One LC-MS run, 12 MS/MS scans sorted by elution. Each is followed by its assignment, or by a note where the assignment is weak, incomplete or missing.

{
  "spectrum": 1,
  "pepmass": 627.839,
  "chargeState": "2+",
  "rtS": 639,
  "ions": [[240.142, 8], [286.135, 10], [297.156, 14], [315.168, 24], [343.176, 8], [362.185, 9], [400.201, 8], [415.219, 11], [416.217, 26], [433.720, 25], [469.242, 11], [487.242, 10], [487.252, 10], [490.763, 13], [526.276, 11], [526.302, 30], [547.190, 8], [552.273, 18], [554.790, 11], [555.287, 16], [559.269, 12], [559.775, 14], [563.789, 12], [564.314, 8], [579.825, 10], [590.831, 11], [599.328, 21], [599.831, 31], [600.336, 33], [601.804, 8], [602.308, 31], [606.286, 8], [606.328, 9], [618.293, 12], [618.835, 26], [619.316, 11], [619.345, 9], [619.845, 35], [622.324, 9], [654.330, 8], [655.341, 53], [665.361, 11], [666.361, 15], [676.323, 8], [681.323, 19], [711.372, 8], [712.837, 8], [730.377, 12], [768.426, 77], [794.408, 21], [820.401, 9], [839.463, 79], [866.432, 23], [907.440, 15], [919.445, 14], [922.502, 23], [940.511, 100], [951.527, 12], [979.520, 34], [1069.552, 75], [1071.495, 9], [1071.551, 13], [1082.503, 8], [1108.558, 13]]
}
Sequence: no confident match

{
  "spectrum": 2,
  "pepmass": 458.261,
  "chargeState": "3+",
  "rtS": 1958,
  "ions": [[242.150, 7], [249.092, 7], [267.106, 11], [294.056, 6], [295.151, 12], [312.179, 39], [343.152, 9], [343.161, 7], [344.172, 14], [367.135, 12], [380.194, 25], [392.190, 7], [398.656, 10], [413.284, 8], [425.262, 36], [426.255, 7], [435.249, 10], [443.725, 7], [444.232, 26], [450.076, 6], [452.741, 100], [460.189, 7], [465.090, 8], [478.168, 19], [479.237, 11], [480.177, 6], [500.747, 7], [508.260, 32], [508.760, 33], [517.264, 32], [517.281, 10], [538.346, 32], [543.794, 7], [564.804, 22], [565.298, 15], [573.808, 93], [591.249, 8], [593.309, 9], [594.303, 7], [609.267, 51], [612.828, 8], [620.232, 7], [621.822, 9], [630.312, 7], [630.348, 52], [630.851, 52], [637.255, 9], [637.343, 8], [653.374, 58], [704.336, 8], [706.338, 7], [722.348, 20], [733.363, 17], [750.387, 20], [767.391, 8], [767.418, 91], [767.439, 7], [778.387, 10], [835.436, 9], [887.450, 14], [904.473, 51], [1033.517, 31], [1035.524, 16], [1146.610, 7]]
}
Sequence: no confident match

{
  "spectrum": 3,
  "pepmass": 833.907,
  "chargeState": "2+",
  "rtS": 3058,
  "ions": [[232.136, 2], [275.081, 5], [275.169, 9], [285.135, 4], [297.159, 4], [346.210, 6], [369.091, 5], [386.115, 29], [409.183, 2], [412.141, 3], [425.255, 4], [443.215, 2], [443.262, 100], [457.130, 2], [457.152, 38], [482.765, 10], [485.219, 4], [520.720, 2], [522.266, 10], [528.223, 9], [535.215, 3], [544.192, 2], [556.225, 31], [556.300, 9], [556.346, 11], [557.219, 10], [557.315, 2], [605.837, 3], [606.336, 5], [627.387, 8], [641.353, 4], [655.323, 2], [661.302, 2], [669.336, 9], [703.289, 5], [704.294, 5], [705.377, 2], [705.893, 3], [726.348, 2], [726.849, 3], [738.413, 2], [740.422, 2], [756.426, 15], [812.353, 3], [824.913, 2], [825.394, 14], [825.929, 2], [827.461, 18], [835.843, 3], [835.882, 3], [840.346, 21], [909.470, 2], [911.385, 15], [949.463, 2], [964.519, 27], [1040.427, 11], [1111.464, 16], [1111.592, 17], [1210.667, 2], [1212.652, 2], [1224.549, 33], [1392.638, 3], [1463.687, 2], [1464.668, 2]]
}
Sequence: C[Carbamidomethyl]NQ[Ammonia-loss]AVFHAEAIPAAGK (confidence 0.50); else C[Carbamidomethyl]N[Ammonia-loss]QAVFHAEAIPAAGK (confidence 0.25)
Fragment matches under the best match: y5 at 443.262; b4 at 457.152; b11 at 1224.549; b5 at 556.225; b3 at 386.115; y10 at 964.519; b7 at 840.346; y9 at 827.461; y11 at 1111.592; b10 at 1111.464; b8 at 911.385; y8 at 756.426; parent-NH3²⁺ at 825.394; b9 at 1040.427; y6 at 556.346; y10²⁺ at 482.765; a5 at 528.223; y3 at 275.169; y11²⁺ at 556.300; y7 at 627.387; y4 at 346.210; b6 at 703.289; b2 at 275.081; b3-NH3 at 369.091; y13²⁺ at 641.353; internal-FH at 285.135; internal-PAAG at 297.159; internal-FHAE at 485.219; a7 at 812.353; b13 at 1392.638; y12²⁺ at 605.837; y12 at 1210.667; y8-H2O at 738.413; b9²⁺ at 520.720; b14 at 1463.687; internal-HAEA at 409.183; b12²⁺ at 661.302

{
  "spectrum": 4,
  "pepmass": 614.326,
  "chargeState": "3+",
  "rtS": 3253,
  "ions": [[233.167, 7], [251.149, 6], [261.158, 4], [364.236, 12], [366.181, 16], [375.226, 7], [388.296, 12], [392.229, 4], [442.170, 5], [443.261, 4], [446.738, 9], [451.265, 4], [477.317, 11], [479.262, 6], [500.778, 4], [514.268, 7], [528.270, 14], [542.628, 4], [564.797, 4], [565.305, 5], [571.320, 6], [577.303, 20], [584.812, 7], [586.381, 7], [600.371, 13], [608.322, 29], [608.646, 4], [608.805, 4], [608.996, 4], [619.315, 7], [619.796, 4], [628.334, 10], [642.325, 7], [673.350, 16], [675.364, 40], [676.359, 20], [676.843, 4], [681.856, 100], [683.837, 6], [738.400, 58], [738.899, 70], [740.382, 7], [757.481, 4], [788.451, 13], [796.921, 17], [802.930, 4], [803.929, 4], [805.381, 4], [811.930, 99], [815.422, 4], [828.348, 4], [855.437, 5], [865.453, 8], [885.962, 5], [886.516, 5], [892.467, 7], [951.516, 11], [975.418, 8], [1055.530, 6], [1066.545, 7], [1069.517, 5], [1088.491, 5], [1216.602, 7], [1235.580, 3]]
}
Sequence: AFFLFSQDERPDIKK (confidence 0.99)
Modifications: none
Formula: C86H129N21O24
Calculated monoisotopic mass: 1839.9519 Da
Fragment matches: y11²⁺ at 681.856; y13²⁺ at 811.930; y12²⁺+i at 738.899; y12²⁺ at 738.400; y10²⁺ at 608.322; b3 at 366.181; y11-NH3²⁺ at 673.350; y5 at 600.371; y3 at 388.296; internal-FL-CO at 233.167; b4 at 479.262; y9²⁺ at 564.797; internal-FL at 261.158; y8²⁺ at 500.778; y7²⁺ at 443.261; parent-NH3³⁺ at 608.646; y13-H2O²⁺ at 802.930

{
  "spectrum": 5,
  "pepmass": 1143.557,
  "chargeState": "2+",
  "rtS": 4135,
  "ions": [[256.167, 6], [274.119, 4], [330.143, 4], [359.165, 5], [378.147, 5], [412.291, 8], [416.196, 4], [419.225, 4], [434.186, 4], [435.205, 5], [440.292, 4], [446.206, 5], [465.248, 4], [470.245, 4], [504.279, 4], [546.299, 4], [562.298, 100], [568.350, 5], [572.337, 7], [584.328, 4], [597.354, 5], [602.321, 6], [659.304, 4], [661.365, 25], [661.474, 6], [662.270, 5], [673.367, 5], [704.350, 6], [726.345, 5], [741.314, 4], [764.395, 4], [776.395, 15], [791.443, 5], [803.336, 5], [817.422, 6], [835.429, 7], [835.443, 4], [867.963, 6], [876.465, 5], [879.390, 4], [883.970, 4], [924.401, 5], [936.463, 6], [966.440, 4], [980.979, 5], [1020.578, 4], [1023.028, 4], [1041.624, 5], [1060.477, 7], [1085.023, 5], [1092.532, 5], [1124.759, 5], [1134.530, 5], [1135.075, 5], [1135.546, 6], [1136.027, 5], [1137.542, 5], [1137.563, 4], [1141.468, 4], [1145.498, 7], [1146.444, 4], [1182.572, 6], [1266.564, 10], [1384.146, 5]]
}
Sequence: ALAALMTYK[Carbamidomethyl]C[Carbamidomethyl]AC[Carbamidomethyl]VDVPFGGGK (confidence 0.40)
Fragment matches: y6 at 562.298; y7 at 661.365; y8 at 776.395; y12 at 1266.564; a5 at 412.291; b3 at 256.167; b8-H2O at 817.422; y13²⁺ at 726.345; b8 at 835.443; y5 at 465.248; internal-PFGGG at 416.196; b5 at 440.292

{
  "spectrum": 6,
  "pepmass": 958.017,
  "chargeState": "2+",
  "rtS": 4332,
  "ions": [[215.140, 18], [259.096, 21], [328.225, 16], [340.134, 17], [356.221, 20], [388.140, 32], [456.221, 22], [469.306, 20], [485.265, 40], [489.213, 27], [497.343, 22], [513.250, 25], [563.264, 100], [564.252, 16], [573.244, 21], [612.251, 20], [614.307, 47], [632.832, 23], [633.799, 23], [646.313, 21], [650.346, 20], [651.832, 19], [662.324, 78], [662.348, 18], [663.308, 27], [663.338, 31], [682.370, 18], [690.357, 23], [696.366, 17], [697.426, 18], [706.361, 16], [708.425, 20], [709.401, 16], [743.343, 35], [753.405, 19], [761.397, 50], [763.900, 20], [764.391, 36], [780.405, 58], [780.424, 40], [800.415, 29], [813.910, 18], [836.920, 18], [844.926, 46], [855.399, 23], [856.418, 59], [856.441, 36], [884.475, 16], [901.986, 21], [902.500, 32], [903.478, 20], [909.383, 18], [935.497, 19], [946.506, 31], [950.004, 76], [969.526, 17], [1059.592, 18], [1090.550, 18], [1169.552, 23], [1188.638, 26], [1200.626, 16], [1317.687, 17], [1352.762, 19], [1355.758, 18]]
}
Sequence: ILELEEELK[Carbamidomethyl]VVGNNMK (confidence 0.90)
Modifications: carbamidomethylation on K9
Formula: C83H143N21O28S
Calculated monoisotopic mass: 1914.0132 Da
Fragment matches: y5 at 563.264; y6 at 662.324; y13²⁺ at 780.405; y7 at 761.397; y14²⁺ at 844.926; b7 at 856.441; y8 at 946.506; y4-NH3 at 489.213; y10 at 1188.638; internal-LK[Carbamidomethyl]VV at 497.343; b4 at 469.306; b3 at 356.221; y11-H2O²⁺ at 650.346; b13-H2O²⁺ at 753.405; b11 at 1352.762; y9 at 1059.592; b8 at 969.526; y11 at 1317.687; a3 at 328.225

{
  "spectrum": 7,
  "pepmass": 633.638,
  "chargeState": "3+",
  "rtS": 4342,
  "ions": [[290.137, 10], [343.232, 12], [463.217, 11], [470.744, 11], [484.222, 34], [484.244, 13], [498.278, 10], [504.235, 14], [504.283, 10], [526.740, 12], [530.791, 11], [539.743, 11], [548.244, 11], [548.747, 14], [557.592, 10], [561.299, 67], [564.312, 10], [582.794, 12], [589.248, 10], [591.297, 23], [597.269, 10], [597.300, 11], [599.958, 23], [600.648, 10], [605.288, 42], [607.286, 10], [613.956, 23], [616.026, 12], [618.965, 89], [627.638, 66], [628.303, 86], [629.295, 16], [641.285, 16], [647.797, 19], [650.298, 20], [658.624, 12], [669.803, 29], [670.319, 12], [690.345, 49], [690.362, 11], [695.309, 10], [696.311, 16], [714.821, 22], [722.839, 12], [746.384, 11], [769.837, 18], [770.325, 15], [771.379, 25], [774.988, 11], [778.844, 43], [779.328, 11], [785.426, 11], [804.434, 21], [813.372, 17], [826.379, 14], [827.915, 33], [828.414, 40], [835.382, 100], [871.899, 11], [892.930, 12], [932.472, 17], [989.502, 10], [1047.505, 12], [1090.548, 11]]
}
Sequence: TKLEQTLDELEGSLER plus a calcium ion in place of two protons (+37.947 Da), site not determined (confidence 0.45); else TKLEQTLDEIEGSLER, carrying a calcium ion in place of two protons (+37.947 Da) at an undetermined site (confidence 0.45)
Fragment matches under the best match: y14²⁺ at 835.382; y5 at 561.299; parent-H2O³⁺ at 627.638; y6 at 690.345; y13²⁺ at 778.844; b10²⁺ at 605.288; b8²⁺ at 484.222; b11²⁺ at 669.803; y15³⁺ at 599.958; y11²⁺ at 650.298; y13-H2O²⁺ at 769.837; y8 at 932.472; y11-H2O²⁺ at 641.285; y13-NH3²⁺ at 770.325; y14-H2O²⁺ at 826.379; b9²⁺ at 548.747; b3 at 343.232; y7-H2O at 785.426; b9-H2O²⁺ at 539.743; y4 at 504.283

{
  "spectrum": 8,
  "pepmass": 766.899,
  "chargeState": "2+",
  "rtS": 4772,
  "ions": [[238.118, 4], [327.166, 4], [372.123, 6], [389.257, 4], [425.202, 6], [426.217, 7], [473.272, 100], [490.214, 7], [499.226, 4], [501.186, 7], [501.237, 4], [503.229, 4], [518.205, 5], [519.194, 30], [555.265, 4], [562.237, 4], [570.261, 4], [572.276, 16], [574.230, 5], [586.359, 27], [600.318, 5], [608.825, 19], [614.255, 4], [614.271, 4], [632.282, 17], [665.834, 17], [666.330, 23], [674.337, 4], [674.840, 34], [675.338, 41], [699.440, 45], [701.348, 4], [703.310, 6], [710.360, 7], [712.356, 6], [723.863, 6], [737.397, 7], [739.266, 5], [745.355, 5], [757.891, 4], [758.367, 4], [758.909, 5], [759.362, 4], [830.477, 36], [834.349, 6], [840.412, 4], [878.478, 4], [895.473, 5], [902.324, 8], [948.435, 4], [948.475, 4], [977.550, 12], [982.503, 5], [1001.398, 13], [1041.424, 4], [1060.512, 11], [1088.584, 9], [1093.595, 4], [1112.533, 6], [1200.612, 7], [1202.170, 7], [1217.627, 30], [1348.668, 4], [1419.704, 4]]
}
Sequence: LAMQ[Ammonia-loss]EFMLLPTGAK (confidence 0.75)
Fragment matches: y5 at 473.272; y7 at 699.440; y12²⁺+i at 675.338; y8 at 830.477; y12²⁺ at 674.840; internal-MQ[Ammonia-loss]EF at 519.194; y11 at 1217.627; y6 at 586.359; y12-NH3²⁺ at 666.330; y12-H2O²⁺ at 665.834; y9 at 977.550; b9 at 1060.512; y10-H2O at 1088.584; y11-NH3 at 1200.612; y13²⁺ at 710.360; b7 at 834.349; b6 at 703.310; internal-MQ[Ammonia-loss]E at 372.123; y11-H2O²⁺ at 600.318; y12 at 1348.668; y13 at 1419.704; internal-PTGA at 327.166; y13-H2O²⁺ at 701.348; parent-H2O²⁺ at 757.891

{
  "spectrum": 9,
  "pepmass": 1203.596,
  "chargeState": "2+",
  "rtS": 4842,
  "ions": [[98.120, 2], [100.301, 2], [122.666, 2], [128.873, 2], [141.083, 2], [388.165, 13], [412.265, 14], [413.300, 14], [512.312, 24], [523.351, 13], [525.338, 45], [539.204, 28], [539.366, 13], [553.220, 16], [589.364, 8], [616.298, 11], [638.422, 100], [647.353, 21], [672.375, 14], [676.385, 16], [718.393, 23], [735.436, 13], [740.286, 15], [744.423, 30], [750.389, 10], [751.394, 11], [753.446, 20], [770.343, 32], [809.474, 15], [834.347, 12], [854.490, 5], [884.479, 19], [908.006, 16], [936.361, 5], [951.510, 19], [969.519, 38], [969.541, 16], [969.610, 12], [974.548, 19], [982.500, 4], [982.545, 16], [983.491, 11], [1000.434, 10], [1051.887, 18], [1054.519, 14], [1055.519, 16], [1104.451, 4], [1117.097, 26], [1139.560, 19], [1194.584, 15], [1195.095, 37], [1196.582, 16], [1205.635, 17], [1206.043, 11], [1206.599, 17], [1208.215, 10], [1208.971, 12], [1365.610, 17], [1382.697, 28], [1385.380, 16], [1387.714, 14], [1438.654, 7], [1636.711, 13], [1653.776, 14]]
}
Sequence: no reliable match

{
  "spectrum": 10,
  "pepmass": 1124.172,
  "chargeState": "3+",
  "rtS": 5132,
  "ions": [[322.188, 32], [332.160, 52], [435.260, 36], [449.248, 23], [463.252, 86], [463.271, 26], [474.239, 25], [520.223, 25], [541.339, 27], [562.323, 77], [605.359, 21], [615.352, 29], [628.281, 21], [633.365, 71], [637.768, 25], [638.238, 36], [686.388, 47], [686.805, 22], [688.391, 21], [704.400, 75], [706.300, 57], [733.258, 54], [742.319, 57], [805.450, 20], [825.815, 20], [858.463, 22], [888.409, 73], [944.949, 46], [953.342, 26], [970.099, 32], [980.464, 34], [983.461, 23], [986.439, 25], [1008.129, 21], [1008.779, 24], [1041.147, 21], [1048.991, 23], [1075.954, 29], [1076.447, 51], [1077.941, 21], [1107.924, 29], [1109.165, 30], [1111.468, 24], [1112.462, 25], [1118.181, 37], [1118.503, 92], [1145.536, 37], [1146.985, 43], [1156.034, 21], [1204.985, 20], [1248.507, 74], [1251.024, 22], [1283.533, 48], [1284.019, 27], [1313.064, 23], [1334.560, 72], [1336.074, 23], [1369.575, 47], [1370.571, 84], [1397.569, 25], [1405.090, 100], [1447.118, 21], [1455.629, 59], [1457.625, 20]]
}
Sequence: YSVIVAATASDAAPLQYLAPYSGC[Carbamidomethyl]AM[Oxidation]GEHFR plus a calcium ion in place of two protons (+37.947 Da), site not determined (confidence 0.35)
Fragment matches: y26²⁺ at 1405.090; parent-NH3³⁺ at 1118.503; b4 at 463.252; b5 at 562.323; b7 at 704.400; b6 at 633.365; y12²⁺ at 733.258; b3-H2O at 332.160; y18²⁺+i at 1076.447; y23²⁺ at 1283.533; b7-H2O at 686.388; y25²⁺ at 1369.575; y20²⁺ at 1146.985; parent-H2O³⁺ at 1118.181; a4 at 435.260; y2 at 322.188; y18²⁺ at 1075.954; b6-H2O at 615.352; y19²⁺ at 1111.468; b9-H2O at 858.463; a6 at 605.359; b8 at 805.450

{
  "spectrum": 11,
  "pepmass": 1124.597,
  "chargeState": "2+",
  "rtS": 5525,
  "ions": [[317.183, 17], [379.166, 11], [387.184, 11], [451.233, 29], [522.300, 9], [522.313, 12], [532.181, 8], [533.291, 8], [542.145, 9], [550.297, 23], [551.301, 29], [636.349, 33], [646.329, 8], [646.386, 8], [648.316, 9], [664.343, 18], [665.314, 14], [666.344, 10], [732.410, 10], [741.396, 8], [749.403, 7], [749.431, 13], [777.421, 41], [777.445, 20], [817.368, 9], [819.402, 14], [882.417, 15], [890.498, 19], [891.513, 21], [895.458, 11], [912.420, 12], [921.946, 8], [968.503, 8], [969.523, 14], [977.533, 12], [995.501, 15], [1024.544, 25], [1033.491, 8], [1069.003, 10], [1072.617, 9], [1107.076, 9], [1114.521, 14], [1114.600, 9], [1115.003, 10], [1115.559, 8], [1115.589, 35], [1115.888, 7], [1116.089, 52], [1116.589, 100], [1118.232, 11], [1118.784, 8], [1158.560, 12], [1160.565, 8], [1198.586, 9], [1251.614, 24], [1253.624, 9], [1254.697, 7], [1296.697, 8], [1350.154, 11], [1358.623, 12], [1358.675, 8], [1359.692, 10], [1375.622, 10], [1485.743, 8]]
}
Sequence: EALHVNILSLYLMDNVYAR[Methyl] (confidence 0.80); else EALHVNILSLYLMD[Methyl]NVYAR (confidence 0.05)
Fragment matches under the best match: parent-NH3²⁺+i at 1116.589; parent-NH3²⁺ at 1116.089; b7 at 777.421; parent-H2O²⁺ at 1115.589; y5 at 636.349; b4 at 451.233; y17²⁺ at 1024.544; b5 at 550.297; b8 at 890.498; b6 at 664.343; y8 at 995.501; y7 at 882.417; a7 at 749.431; b9 at 977.533; y9 at 1158.560; y4 at 522.300; b10-H2O at 1072.617; y10-H2O at 1253.624; y11 at 1358.675; b6-H2O at 646.329; b13²⁺ at 749.403

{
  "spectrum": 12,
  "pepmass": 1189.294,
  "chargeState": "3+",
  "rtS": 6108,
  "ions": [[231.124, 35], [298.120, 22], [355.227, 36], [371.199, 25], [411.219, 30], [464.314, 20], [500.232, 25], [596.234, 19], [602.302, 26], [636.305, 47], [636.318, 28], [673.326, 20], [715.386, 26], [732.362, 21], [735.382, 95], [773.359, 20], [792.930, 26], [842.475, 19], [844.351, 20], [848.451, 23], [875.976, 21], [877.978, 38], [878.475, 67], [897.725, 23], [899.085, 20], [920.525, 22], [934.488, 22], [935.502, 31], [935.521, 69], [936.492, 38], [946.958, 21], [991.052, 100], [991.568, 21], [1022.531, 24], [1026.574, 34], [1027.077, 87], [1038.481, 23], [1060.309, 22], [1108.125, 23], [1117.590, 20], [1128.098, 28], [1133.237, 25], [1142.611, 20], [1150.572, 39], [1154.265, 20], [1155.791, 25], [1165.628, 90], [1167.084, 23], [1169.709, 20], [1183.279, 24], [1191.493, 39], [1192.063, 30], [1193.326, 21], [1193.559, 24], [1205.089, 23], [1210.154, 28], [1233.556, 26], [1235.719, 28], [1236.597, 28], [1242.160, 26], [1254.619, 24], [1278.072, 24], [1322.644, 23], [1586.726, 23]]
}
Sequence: no confident match

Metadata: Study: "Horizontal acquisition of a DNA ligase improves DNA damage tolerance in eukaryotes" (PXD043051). The sample was taken from Adineta vaga. Sample details: material: whole animal soluble protein extract. The proteins underwent trypsin digestion. Spectra from timsTOF Pro.